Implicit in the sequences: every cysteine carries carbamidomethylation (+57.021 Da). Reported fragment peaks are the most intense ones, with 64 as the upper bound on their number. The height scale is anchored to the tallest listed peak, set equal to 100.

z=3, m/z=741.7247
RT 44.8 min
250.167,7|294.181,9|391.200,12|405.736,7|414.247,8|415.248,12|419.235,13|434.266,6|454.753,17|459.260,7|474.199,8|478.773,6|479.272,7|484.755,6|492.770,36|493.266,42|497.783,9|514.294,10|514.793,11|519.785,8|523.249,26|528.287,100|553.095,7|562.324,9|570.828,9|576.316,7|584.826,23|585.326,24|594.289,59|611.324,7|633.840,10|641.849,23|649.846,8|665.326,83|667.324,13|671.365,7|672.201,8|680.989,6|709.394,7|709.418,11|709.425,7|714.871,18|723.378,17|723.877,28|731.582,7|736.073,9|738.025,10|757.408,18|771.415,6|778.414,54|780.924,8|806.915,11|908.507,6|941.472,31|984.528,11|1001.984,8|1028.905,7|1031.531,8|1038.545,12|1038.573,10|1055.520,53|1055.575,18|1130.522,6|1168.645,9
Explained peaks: 294.181 (y2) | 523.249 (y5) | 594.289 (y6) | 665.326 (y7) | 778.414 (y8) | 941.472 (y9) | 1055.520 (y10) | 1038.545 (y19 2+) | 984.528 (b8) | 492.770 (b8 2+) | 1055.575 (b9) | 528.287 (b9 2+) | 1168.645 (b10) | 584.826 (b10 2+) | 641.849 (b11 2+) | 723.378 (b12 2+) | 391.200 (y3-H2O) | 611.324 (b5-NH3) | 419.235 (b7-H2O 2+) | 576.316 (b10-NH3 2+) | 714.871 (b12-NH3 2+) | 771.415 (b13-NH3 2+) | 806.915 (b14-NH3 2+) | 585.326 (b10 2+ M+1) | 723.877 (b12 2+ M+1)
Ranked matches:
- FPNRLNLEAINYLAAGGDFK (0.99)
Modified residues: none
Precursor error: +1.7 ppm
Share of listed intensity explained: 65%
Measured neutral mass: 2222.152 Da
Order taken from the database: P2-E8, G16-D18, F19-K20

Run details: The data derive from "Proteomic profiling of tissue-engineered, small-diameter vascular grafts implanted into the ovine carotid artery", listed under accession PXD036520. Species: Ovis aries. Proteins were cut into peptides with trypsin. Note that the instrument was timsTOF Pro.